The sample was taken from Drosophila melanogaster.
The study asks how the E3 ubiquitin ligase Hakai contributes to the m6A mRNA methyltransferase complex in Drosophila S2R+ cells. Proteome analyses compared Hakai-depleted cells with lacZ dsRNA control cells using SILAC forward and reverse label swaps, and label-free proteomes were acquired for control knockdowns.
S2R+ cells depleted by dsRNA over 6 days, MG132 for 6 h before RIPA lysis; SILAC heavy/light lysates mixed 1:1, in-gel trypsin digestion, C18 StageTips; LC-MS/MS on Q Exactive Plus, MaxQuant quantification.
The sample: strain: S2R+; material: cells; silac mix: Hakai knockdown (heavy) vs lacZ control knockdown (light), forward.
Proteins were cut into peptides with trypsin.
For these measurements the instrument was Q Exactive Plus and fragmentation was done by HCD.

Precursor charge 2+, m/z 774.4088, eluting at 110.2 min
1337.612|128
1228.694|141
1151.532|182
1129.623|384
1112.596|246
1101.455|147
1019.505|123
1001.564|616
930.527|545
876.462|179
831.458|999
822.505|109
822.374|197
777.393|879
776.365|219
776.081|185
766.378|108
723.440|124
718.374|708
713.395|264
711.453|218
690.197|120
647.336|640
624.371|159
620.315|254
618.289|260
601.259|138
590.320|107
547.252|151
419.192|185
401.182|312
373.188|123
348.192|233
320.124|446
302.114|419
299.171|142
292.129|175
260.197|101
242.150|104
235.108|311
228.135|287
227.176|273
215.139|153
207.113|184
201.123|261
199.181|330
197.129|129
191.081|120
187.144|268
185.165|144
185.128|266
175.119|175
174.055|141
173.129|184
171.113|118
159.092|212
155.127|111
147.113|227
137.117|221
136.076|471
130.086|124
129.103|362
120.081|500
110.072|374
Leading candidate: W[Dioxidation]TVQAVLAGSDQLK [probable, 90%]
Molecular formula: C68H110N18O23 | Calculated mass: 1546.7991 Da | Mass error: +2.5 ppm | Bond coverage: 10 of 13 | Neutral mass: 1546.803 Da | Order taken from the database: W1-T2, S10-Q12
Fragment ions:
y1 147.113
y2 260.197
y5 590.320
y6 647.336
y7 718.374
y8 831.458
y9 930.527
y10 1001.564
y11 1129.623
y12 1228.694
b2 320.124
b3 419.192
b4 547.252
b5 618.289
y1-H2O 129.103
y1-NH3 130.086
y11-NH3 1112.596
b2-H2O 302.114
b3-H2O 401.182
b5-NH3 601.259
a1 191.081
a2 292.129
internal-AV 171.113
internal-TV-CO 173.129
internal-LA 185.128
internal-TV 201.123
internal-VQ 228.135
internal-QL 242.150
internal-VQA 299.171
imm(W) 159.092